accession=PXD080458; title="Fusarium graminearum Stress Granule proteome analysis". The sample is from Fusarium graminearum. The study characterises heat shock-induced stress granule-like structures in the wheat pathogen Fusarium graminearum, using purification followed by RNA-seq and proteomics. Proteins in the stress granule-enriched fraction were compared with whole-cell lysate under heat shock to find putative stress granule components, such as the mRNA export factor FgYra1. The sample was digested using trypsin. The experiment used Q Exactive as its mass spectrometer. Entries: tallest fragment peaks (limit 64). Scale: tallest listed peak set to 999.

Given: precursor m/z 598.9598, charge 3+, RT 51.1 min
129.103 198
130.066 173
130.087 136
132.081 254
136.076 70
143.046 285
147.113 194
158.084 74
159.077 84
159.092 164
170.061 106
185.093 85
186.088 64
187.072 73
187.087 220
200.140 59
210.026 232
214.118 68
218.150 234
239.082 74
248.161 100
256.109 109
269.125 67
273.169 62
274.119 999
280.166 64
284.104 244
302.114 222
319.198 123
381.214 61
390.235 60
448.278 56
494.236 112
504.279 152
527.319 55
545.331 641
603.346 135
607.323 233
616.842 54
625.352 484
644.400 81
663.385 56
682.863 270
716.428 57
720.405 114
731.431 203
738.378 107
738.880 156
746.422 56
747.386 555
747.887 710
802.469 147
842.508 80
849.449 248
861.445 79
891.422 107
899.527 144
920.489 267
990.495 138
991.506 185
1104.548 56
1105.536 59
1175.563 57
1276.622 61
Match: DWEDFRETLVNATAK - high
PTMs: none; Precursor mass error: -0.5 ppm; Intensity explained: 49%; Cleavages seen: 10 of 14; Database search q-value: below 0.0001; From protein: Cofilin (COF1, Q4I963); Protein positions: 49-63; Species: Gibberella zeae; Observed mass: 1793.858 Da; Order taken from the database: D1-W2, F5-T8
Ions assigned: y1 at 147.113 | y2 at 218.150 | y3 at 319.198 | y4 at 390.235 | y5 at 504.279 | y6 at 603.346 | y7 at 716.428 | y11^2 at 625.352 | y12^2 at 682.863 | y13^2 at 747.386 | b2 at 302.114 | y1-H2O at 129.103 | y1-NH3 at 130.087 | y2-H2O at 200.140 | y11-NH3^2 at 616.842 | y13-H2O^2 at 738.378 | b2-H2O at 284.104 | a2 at 274.119 | immonium W at 159.092 | y13-H2O^2 isotope at 738.880 | y13^2 isotope at 747.887
Probably mixed in: DAAVHLIEAAASVPSITK, charge 3, m/z 598.33; its peaks: b2 at 187.072 | y2 at 248.161 | y4 at 448.278 | b5 at 494.236 | y5 at 545.331 | b6 at 607.323 | y6 at 644.400 | b7 at 720.405 | y7 at 731.431 | y8 at 802.469 | b8 at 849.449 | b9 at 920.489